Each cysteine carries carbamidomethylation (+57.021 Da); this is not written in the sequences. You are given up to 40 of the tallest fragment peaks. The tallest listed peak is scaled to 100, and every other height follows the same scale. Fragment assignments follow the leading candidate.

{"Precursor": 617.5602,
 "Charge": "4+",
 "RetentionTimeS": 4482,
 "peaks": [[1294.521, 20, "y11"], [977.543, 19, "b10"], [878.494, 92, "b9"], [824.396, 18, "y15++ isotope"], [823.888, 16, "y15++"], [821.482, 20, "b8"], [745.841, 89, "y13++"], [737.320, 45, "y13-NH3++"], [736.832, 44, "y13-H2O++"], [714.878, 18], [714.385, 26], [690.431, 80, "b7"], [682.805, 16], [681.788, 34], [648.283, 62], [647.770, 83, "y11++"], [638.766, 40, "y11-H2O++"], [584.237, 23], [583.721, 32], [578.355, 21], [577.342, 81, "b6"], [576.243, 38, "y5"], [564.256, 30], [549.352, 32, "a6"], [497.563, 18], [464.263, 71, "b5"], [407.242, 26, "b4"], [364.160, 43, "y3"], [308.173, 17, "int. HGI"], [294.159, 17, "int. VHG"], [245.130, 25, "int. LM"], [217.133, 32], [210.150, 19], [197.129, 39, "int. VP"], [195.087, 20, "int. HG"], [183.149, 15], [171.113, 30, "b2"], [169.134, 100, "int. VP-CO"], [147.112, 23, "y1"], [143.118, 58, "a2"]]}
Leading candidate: AVVHGILMGVPVPFPIPEPDGCK with a calcium ion in place of two protons (+37.947 Da) (unlocalised), 0.90
Protein match: NPC intracellular cholesterol transporter 2 (NPC2, P61916); Position in protein: 72-94; Organism: Homo sapiens; Observed mass: 2466.212 Da

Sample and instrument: organism=Homo sapiens. Conditions of this sample: material: seminal plasma; clinical group: healthy normozoospermic fertile. Proteins were proteolysed with trypsin. Acquired on Q Exactive HF.